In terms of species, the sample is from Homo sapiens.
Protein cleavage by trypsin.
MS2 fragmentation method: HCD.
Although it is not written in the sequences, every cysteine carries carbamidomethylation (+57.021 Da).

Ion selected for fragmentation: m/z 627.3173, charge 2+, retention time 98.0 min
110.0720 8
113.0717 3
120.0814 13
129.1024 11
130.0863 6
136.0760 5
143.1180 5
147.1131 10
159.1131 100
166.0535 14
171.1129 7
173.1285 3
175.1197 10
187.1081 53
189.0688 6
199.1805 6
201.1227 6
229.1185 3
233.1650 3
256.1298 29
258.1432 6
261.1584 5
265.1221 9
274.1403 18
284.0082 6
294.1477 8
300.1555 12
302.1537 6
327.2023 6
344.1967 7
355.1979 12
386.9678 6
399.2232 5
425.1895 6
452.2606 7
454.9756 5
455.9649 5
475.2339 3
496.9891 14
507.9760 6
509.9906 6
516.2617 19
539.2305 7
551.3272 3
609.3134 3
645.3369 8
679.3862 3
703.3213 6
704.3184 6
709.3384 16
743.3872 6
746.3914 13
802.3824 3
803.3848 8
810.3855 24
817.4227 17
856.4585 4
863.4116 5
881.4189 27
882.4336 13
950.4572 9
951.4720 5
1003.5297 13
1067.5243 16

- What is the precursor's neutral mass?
  1252.620 Da [(m/z − 1.00728) × 2].

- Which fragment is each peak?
    147.11 y(1)
  294.15 y(2)
  425.19 y(3)
  539.23 y(4)
  709.34 y(6)
  810.39 y(7)
  881.42 y(8)
  1067.52 y(10)
  187.11 b(2)
  274.14 b(3)
  129.10 y(1)-H2O
  130.09 y(1)-NH3
  475.23 y(4)-CH4SO
  645.34 y(6)-CH4SO
  746.39 y(7)-CH4SO
  817.42 y(8)-CH4SO
  863.41 y(8)-H2O
  1003.53 y(10)-CH4SO
  256.13 b(3)-H2O
  355.20 b(4)-H2O
  159.11 a(2)
  143.12 int. VA-CO
  171.11 int. VA
  258.14 int. SVA

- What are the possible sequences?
  SVSVATGLNMM[Oxidation]K
Match probability: 90%
Other possibilities: SVSVATGLNM[Oxidation]MK [5%]
Positional isomers that this scan does not fully resolve.

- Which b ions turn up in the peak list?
  b2 and b3.

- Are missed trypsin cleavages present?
  No, none.

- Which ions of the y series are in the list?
  y1, y2, y3, y4, y6, y7, y8 and y10.

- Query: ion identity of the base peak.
  The peak at m/z 159.1131 comes from a(2), that is, the first 2 residues (SV), charge 1+, minus CO.